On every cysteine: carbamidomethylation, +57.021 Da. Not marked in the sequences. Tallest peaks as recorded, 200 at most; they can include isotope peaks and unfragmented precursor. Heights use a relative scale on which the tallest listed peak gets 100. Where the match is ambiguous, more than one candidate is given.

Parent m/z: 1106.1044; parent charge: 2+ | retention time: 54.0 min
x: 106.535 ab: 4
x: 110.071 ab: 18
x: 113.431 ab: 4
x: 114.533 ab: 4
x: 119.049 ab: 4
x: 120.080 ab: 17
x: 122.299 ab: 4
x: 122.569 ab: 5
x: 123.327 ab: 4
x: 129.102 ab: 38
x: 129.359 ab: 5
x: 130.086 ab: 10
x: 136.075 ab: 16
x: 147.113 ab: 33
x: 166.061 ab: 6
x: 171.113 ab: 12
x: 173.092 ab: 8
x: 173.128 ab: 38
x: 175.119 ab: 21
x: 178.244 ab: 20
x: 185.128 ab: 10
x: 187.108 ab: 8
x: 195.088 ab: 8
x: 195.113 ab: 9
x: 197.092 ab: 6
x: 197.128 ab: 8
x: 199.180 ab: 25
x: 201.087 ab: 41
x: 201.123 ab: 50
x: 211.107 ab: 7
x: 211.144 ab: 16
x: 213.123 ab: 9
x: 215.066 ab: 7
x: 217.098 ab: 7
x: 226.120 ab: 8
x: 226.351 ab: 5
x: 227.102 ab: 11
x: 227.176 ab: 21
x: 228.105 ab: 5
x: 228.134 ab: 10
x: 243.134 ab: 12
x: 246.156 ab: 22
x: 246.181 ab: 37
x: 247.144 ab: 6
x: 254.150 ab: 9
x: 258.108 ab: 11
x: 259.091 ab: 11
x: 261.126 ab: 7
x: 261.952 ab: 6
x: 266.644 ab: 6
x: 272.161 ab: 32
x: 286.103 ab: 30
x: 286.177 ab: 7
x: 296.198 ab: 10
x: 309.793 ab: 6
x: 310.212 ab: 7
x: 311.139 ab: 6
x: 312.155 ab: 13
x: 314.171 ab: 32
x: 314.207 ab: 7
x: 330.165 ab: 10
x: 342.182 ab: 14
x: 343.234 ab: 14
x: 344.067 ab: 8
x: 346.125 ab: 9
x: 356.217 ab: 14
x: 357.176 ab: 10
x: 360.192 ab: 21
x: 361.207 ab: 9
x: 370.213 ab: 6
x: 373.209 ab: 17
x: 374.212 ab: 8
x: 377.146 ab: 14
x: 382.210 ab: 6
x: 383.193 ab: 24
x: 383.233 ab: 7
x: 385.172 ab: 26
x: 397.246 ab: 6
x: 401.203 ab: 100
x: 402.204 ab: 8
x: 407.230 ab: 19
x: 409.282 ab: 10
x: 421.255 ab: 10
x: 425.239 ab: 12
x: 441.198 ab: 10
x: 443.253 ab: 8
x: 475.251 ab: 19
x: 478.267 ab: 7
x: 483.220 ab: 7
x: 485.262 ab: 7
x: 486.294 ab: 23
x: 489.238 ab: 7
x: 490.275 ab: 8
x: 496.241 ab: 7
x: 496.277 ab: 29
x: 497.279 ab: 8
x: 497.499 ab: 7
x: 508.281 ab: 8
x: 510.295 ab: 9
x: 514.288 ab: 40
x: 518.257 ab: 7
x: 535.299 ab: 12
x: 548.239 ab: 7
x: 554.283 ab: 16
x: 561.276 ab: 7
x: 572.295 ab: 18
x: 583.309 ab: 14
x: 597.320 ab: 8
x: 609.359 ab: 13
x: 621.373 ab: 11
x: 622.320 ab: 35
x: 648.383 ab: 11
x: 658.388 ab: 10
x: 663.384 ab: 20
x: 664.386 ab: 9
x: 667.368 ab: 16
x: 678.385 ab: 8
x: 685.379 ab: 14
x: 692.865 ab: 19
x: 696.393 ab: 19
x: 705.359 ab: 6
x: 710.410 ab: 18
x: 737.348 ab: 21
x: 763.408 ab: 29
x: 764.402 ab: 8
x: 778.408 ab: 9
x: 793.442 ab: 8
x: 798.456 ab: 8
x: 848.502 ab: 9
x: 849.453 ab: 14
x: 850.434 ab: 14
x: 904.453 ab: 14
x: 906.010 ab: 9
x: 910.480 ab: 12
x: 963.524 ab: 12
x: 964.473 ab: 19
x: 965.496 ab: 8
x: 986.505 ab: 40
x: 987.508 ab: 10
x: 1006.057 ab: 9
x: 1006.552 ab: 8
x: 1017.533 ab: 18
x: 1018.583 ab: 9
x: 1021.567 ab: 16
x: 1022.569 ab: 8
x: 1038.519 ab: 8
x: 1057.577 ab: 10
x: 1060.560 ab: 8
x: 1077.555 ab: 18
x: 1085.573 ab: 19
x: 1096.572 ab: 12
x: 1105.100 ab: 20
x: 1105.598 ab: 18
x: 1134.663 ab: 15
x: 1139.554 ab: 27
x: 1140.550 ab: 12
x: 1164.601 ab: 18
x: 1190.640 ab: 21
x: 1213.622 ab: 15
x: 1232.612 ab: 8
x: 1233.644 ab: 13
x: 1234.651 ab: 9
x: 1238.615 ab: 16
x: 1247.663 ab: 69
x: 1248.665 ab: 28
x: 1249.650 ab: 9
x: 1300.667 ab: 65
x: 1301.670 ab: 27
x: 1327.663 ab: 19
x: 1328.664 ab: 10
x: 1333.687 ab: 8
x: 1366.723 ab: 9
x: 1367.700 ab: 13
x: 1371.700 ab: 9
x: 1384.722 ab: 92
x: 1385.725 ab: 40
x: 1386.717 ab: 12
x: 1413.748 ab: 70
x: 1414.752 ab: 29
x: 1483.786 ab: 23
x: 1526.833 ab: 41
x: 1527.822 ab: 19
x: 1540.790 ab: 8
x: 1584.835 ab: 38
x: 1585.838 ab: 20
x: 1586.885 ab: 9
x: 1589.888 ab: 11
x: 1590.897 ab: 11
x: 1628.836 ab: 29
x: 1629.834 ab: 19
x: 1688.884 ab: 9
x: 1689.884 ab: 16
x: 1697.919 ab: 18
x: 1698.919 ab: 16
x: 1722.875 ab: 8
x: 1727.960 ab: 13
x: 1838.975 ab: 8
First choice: SIAEIITVHGLINLDFNDVK
Assignment confidence: secure, 99%
Could also be: none in contention
PTMs: none | Calculated mass: 2210.1947 Da | Precursor error: -0.2 ppm | Explained intensity: 45% | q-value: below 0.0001 | From protein: Cell division protein FtsZ (ftsZ, A0A1P8JI24) | Location: 201-220 | Taxon: Prevotella intermedia
What each peak is: 147.113 y1; 246.181 y2; 361.207 y3; 475.251 y4; 622.320 y5; 737.348 y6; 850.434 y7; 964.473 y8; 1077.555 y9; 1190.640 y10; 1247.663 y11; 1384.722 y12; 692.865 y12++; 1483.786 y13; 1584.835 y14; 1697.919 y15; 906.010 y16++; 201.123 b2; 272.161 b3; 401.203 b4; 514.288 b5; 1021.567 b10; 1589.888 b15; 129.102 y1-H2O; 130.086 y1-NH3; 1366.723 y12-H2O; 1367.700 y12-NH3; 254.150 b3-H2O; 383.193 b4-H2O; 496.277 b5-H2O; 609.359 b6-H2O; 710.410 b7-H2O; 173.128 a2; 373.209 a4; 486.294 a5; 171.113 GL internal; 173.092 AE-CO internal; 185.128 IA internal; 195.088 HG internal; 199.180 II-CO internal; 201.087 AE internal; 227.176 II internal; 228.134 IN internal; 243.134 EI internal; 296.198 ITV-H2O internal; 314.171 IAE internal; 314.207 ITV internal; 356.217 EII internal; 377.146 DFN internal; 421.255 HGLI internal; 110.071 imm(H); 120.080 imm(F); 374.212 a4 isotope; 402.204 b4 isotope; 497.279 b5-H2O isotope; 1022.569 b10 isotope; 1248.665 y11 isotope; 1385.725 y12 isotope; 1386.717 y12 2nd isotope; 1585.838 y14 isotope; 1590.897 b15 isotope; 1698.919 y15 isotope

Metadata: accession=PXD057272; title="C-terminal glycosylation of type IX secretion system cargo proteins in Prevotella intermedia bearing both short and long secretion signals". organism=Prevotella intermedia ATCC 25611 = DSM 20706. Sample conditions: strain: ATCC 25611; medium: brain-heart infusion and tryptic soy broth with hemin, vitamin K and cysteine; time: 24 h growth. Proteins were subjected to digestion with trypsin. MS instrument: Orbitrap Fusion Lumos.